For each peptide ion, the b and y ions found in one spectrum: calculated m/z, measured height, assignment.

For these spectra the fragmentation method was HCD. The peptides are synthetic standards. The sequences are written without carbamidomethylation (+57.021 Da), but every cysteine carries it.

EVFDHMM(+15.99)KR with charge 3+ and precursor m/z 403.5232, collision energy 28
175.119; 200 (y1) | 229.118; 10 (b2) | 291.149; 30 (y4^2)
303.214; 40 (y2) | 359.678; 520 (y5^2) | 376.187; 290 (b3)
417.191; 520 (y6^2) | 450.249; 60 (y3) | 490.726; 1000 (y7^2)
540.260; 50 (y8^2) | 581.290; 160 (y4) | 718.349; 40 (y5)

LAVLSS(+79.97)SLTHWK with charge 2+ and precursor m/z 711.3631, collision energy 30
147.113; 200 (y1) | 185.128; 670 (b2) | 284.197; 1000 (b3)
333.192; 260 (y2) | 397.281; 170 (b4) | 470.251; 130 (y3)
569.768; 240 (y9^2) | 571.299; 170 (y4) | 619.302; 500 (y10^2)
654.821; 240 (y11^2) | 684.383; 70 (y5) | 771.415; 180 (y6)
938.413; 230 (y7) | 1025.445; 320 (y8) | 1138.529; 290 (y9)
1237.598; 140 (y10)

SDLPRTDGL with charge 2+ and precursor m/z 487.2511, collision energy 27
132.102; 40 (y1) | 189.123; 30 (y2) | 203.066; 140 (b2)
316.150; 70 (b3) | 329.680; 60 (y6^2) | 386.222; 120 (y7^2)
561.299; 30 (y5) | 658.352; 1000 (y6) | 771.436; 180 (y7)
785.379; 40 (b7) | 842.400; 70 (b8) | 886.463; 20 (y8)

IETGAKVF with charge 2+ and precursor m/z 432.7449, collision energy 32
166.086; 350 (y1) | 243.134; 1000 (b2) | 265.155; 120 (y2)
311.682; 50 (y6^2) | 344.182; 30 (b3) | 393.250; 430 (y3)
464.287; 120 (y4) | 521.308; 280 (y5) | 622.356; 750 (y6)
751.398; 310 (y7)

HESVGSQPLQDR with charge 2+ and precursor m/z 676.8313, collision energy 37
175.119; 350 (y1) | 267.109; 860 (b2) | 290.146; 40 (y2)
354.141; 120 (b3) | 453.209; 50 (b4) | 510.231; 40 (b5)
628.341; 330 (y5) | 756.400; 40 (y6) | 843.432; 80 (y7)
900.453; 460 (y8) | 999.522; 250 (y9) | 1086.554; 1000 (y10)
1215.596; 370 (y11)

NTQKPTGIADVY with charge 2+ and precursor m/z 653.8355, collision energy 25
182.081; 240 (y1) | 216.098; 180 (b2) | 281.150; 240 (y2)
344.156; 60 (b3) | 396.177; 20 (y3) | 420.732; 120 (b8^2)
456.251; 90 (b9^2) | 467.214; 40 (y4) | 472.251; 40 (b4)
482.261; 20 (y9^2) | 513.764; 1000 (b10^2) | 563.299; 110 (b11^2)
670.352; 40 (b6) | 727.373; 80 (b7) | 835.420; 60 (y8)
840.457; 170 (b8) | 911.495; 110 (b9) | 963.515; 60 (y9)
1026.521; 790 (b10) | 1091.573; 40 (y10) | 1125.590; 90 (b11)